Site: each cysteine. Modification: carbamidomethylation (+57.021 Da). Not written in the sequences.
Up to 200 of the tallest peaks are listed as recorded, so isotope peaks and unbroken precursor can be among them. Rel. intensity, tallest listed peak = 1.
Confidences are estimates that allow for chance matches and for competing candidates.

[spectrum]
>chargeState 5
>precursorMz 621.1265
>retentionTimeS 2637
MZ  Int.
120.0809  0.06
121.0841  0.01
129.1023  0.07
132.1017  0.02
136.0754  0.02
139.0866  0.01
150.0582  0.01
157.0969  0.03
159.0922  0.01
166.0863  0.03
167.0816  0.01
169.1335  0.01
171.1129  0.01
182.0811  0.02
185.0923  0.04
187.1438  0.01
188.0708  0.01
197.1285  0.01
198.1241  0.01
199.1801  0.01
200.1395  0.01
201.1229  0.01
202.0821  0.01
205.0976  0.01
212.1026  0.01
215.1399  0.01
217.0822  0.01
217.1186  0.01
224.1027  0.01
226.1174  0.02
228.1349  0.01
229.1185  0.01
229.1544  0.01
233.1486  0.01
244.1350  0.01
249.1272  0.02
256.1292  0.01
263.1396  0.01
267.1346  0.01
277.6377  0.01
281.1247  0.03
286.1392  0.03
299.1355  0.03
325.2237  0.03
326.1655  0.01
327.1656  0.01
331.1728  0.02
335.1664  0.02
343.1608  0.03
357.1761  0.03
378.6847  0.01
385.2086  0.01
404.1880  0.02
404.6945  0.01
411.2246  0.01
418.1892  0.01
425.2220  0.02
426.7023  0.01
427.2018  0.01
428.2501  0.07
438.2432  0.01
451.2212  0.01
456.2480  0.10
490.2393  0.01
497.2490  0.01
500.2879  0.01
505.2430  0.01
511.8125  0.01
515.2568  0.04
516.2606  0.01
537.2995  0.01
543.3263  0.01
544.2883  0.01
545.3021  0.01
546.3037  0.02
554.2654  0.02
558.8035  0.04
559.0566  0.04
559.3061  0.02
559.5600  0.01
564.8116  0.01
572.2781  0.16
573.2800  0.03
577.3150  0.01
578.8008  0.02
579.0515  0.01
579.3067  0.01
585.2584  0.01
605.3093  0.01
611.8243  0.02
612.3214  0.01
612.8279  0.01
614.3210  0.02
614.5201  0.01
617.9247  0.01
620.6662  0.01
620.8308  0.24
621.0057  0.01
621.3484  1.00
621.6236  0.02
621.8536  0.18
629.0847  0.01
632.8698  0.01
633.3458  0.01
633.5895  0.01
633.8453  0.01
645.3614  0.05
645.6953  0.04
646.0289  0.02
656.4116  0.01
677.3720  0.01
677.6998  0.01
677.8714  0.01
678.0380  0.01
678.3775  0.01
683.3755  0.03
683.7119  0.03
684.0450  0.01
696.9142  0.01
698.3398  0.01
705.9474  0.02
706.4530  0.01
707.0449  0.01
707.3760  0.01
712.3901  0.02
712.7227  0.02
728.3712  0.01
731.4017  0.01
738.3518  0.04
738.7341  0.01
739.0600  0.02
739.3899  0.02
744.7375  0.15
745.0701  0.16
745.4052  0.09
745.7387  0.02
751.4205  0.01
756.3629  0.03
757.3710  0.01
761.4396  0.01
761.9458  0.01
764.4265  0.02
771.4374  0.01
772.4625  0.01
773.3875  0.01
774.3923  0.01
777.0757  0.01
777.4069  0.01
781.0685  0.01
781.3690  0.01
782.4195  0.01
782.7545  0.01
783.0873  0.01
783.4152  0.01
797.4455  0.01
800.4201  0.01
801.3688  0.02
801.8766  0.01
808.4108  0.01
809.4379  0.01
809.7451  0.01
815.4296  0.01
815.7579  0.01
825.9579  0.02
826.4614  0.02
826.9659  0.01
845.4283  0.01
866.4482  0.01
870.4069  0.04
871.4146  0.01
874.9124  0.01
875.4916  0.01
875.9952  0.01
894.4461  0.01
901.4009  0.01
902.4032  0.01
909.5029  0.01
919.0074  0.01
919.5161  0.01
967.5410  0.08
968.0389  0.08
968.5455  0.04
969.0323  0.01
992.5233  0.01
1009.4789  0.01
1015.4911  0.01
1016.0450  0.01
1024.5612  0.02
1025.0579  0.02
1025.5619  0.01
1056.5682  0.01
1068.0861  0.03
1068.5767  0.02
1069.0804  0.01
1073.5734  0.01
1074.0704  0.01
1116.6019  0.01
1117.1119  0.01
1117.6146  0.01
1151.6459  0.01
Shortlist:
#1 RSSPSGPSNPSNPSVEEKLEHLEKQVRL	near certain, 99%
PTMs: none
Bond coverage: 19 of 27
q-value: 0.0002
Protein match: BRI3-binding protein (BRI3BP, Q8WY22)
Position in protein: 206-233
Neutral mass: 3100.596 Da
Order not fixed by the main ion series: R1-S3, P4-S5, H21-L22, E23-R27
Peaks accounted for:
y_1: 132.1017
b_5-H2O²⁺: 249.1272
b_6-H2O²⁺: 277.6377
internal PSN-H2O: 281.1247
internal PSN: 299.1355
b_7-H2O²⁺: 326.1655
b_3: 331.1728
b_7²⁺: 335.1664
b_8²⁺: 378.6847
b_9-H2O²⁺: 426.7023
b_5-H2O: 497.2490
y_8²⁺: 511.8125
b_5: 515.2568
b_5+i: 516.2606
b_6-H2O: 554.2654
b_6: 572.2781
b_6+i: 573.2800
y_10²⁺: 632.8698
y_16³⁺: 645.3614
y_16³⁺+i: 645.6953
y_16³⁺+2i: 646.0289
y_17³⁺: 683.3755
y_17³⁺+i: 683.7119
y_17³⁺+2i: 684.0450
y_11²⁺: 696.9142
y_18³⁺: 712.3901
y_18³⁺+i: 712.7227
a_8: 728.3712
b_8-H2O: 738.3518
y_19³⁺: 744.7375
y_19³⁺+i: 745.0701
y_19³⁺+2i: 745.4052
y_19³⁺+3i: 745.7387
b_8: 756.3629
b_8+i: 757.3710
y_12²⁺: 761.4396
y_12²⁺+i: 761.9458
y_6: 772.4625
y_13²⁺: 825.9579
y_13²⁺+i: 826.4614
y_13²⁺+2i: 826.9659
b_9: 870.4069
b_9+i: 871.4146
y_14²⁺: 875.4916
y_14²⁺+i: 875.9952
y_15²⁺: 919.0074
y_15²⁺+i: 919.5161
y_16²⁺: 967.5410
y_16²⁺+i: 968.0389
y_16²⁺+2i: 968.5455
y_17-NH3²⁺: 1016.0450
y_17²⁺: 1024.5612
y_17²⁺+i: 1025.0579
y_17²⁺+2i: 1025.5619
y_18²⁺: 1068.0861
y_19²⁺: 1116.6019
y_19²⁺+i: 1117.1119
y_19²⁺+2i: 1117.6146
y_9: 1151.6459

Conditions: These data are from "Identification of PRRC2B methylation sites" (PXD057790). The sample analysed here came from Homo sapiens. Recorded for this sample: strain: HEK 293T; extract: chymotrypsin digest. The peptides result from digestion with chymotrypsin. Instrument used: Q Exactive. Fragmentation used: HCD.